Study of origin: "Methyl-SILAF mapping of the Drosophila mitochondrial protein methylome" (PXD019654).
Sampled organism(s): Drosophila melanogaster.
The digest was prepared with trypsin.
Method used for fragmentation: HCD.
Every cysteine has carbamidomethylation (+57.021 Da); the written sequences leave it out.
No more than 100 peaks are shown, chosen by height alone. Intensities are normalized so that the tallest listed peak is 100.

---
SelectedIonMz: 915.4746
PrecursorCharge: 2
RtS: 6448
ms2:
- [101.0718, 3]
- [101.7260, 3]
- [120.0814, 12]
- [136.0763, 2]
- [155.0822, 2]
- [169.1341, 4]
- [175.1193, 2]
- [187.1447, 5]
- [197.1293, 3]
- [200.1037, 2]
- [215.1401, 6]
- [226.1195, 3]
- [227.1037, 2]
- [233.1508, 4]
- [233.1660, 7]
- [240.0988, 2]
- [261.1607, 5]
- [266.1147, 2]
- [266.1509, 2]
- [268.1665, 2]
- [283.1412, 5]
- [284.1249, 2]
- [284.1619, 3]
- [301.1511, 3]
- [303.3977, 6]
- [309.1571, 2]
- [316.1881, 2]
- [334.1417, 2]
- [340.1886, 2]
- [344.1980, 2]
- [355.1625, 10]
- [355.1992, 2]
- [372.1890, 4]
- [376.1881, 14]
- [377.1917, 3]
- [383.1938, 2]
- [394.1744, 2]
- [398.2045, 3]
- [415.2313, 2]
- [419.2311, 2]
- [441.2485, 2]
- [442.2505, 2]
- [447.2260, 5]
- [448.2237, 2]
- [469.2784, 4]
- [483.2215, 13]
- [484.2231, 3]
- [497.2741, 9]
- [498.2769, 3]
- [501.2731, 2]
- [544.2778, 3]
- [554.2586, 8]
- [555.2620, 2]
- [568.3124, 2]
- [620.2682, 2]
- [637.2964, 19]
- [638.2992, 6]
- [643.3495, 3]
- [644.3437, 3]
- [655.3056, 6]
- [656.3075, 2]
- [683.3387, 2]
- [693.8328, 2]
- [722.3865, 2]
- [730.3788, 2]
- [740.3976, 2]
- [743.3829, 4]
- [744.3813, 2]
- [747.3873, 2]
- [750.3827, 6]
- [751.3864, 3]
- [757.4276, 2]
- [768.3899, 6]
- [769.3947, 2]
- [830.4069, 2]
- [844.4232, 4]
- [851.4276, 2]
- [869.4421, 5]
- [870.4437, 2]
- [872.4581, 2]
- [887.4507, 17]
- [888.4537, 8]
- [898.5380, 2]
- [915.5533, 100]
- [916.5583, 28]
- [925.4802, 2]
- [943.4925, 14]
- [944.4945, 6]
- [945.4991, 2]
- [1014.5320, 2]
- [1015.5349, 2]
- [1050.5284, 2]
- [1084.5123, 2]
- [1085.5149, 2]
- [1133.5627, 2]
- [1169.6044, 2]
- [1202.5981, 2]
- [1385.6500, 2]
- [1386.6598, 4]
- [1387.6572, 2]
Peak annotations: 233.1508 y2 | 887.4507 y9 | 261.1607 b2 | 376.1881 b3 | 447.2260 b4 | 544.2778 b5 | 643.3495 b6 | 730.3788 b7 | 844.4232 b9 | 943.4925 b10 | 215.1401 y2-H2O | 316.1881 y3-H2O | 869.4421 y9-H2O | 925.4802 b10-H2O | 233.1660 a2 | 419.2311 a4 | 226.1195 internal PGA | 266.1509 internal PVS-H2O | 268.1665 internal APV | 283.1412 internal QAT-H2O | 284.1249 internal DAP | 284.1619 internal PVS | 301.1511 internal QAT | 355.1625 internal PGAE | 355.1992 internal APVS | 383.1938 internal DAPV | 398.2045 internal PVSGG | 483.2215 internal PGAEQ | 497.2741 internal PVSGGV | 554.2586 internal PGAEQA | 101.0718 imm. Q | 120.0814 imm. F | 377.1917 b3+i | 484.2231 internal PGAEQ+i | 498.2769 internal PVSGGV+i | 555.2620 internal PGAEQA+i | 870.4437 y9-H2O+i | 888.4537 y9+i | 944.4945 b10+i | 945.4991 b10+2i
Best hit: FIDAPVSGGVPGAEQATLT [confident, 99%]
PTMs: none
Molecular formula: C81H128N20O28
Calculated monoisotopic mass: 1828.9207 Da
Protein match: 3-hydroxyisobutyrate dehydrogenase, mitochondrial (Hibadh, Q9V8M5)
Organism: Drosophila melanogaster
Termini: one end was not made by the enzyme